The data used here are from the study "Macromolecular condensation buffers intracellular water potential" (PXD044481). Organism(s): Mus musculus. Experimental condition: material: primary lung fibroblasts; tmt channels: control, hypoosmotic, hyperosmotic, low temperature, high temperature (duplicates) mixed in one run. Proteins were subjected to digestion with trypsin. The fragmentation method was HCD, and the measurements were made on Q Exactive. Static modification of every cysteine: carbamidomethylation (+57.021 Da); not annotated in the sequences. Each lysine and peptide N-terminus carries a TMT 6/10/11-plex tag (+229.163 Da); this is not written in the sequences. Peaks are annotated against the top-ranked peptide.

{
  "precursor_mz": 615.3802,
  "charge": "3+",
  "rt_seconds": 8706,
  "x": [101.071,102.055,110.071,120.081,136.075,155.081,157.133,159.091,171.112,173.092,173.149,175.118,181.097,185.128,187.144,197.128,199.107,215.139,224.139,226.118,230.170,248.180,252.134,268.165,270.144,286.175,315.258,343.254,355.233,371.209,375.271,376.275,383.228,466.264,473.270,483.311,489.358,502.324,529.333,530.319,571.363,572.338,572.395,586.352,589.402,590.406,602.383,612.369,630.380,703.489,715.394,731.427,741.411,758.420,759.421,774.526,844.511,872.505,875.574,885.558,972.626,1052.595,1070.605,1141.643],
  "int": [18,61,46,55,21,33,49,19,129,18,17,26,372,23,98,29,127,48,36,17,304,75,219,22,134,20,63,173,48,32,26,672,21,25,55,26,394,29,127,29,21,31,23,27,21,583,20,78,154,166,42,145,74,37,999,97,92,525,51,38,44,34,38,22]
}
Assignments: y1 +K (376.28), y2 +I (489.36), y3 +T (590.41), y4 +I (703.49), y5 +A (774.53), y6 +T (875.57), y7 +P (972.63), b1 +L (343.25), b2 +W (529.33), b3 +T (630.38), b4 +E (759.42), b5 +I (872.51), b7 +PT (1070.61), b8 +A (1141.64), y3-H2O (572.40), b3-H2O (612.37), b4-H2O (741.41), b7-H2O (1052.60), a1 (315.26), a3 (602.38), a4 (731.43), a5 (844.51), internal-TA-H2O (155.08), internal-AI-CO (157.13), internal-PT-CO (171.11), internal-TA (173.09), internal-PT-H2O (181.10), internal-AI (185.13), internal-IT-CO (187.14), internal-IT-H2O (197.13), internal-PT (199.11), internal-IT (215.14), internal-PTA-H2O (252.13), internal-TAI-H2O (268.17), internal-PTA (270.14), internal-TAI (286.18), internal-IPTA (383.23), imm. E (102.06), imm. W (159.09), intact tag (230.17)
Call: LWTEIPTAITIK
Confidence: very strong
Other candidates: none found
Modifications: only the fixed ones
Chemical formula: C82[13C]8H148N16[15N]2O22
Theoretical neutral mass: 1843.1225 Da
Share of listed intensity explained: 89%
Cleavages seen: 11 of 11
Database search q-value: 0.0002
Protein: Inositol 1,4,5-trisphosphate-gated calcium channel ITPR3 (Itpr3, P70227)
Precursor neutral mass: 1843.119 Da
Stretches of unproven order: none